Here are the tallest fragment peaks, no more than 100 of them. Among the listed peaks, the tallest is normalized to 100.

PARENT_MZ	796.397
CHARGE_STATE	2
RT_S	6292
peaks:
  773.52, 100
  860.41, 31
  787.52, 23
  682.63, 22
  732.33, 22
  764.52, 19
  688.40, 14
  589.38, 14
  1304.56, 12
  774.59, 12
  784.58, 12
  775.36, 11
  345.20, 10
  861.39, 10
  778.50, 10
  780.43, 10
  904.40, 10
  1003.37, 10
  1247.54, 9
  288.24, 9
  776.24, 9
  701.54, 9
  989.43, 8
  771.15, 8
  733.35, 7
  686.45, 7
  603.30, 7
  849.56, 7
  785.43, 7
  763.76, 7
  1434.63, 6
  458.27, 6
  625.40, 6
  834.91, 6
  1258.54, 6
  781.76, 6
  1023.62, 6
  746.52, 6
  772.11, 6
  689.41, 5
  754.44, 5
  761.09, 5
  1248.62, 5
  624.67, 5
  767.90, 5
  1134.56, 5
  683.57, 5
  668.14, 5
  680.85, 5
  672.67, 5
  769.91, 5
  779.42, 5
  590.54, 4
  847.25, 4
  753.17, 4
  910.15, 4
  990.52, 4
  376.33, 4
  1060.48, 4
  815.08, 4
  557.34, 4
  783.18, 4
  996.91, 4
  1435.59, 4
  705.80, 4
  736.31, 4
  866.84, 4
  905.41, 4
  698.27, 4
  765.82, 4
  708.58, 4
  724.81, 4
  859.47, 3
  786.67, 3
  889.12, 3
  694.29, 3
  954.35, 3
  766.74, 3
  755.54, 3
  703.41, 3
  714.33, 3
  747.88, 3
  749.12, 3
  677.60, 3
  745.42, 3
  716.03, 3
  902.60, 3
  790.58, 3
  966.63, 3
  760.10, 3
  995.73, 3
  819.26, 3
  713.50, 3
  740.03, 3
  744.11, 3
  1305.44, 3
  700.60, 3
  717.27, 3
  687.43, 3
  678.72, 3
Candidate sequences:
  [TMT6plex]-DLMVGDEAS[Formyl]ELR (highly likely)
Modifications: a TMT 6/10/11-plex tag on the N-terminus and formylation on S9
Monoisotopic mass: 1590.7762 Da
Matched intensity: 33%
Protein match: Actin-related protein 2 (ACTR2, P61160)
Position in protein: 54-65
Organism: Homo sapiens
Stretches of unproven order: S9-E10, L11-R12
Marked peaks: 288.24 = y2; 345.20 = b1; 458.27 = b2; 589.38 = b3; 590.54 = b3 M+1; 603.30 = y5; 688.40 = b4; 689.41 = b4 M+1; 714.33 = y6-H2O; 732.33 = y6; 733.35 = y6 M+1; 745.42 = b5; 787.52 = parent-H2O++; 860.41 = b6; 861.39 = b6 M+1; 904.40 = y8; 905.41 = y8 M+1; 989.43 = b7; 990.52 = b7 M+1; 1003.37 = y9; 1060.48 = b8; 1134.56 = y10; 1247.54 = y11; 1248.62 = y11 M+1; 1304.56 = b10; 1305.44 = b10 M+1

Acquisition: Sample source (organism): Homo sapiens. Sample details: strain: OCI-AML3; material: cells. The protease used was trypsin. The fragments were produced by CID. Fragment m/z values are accurate only to about 0.5.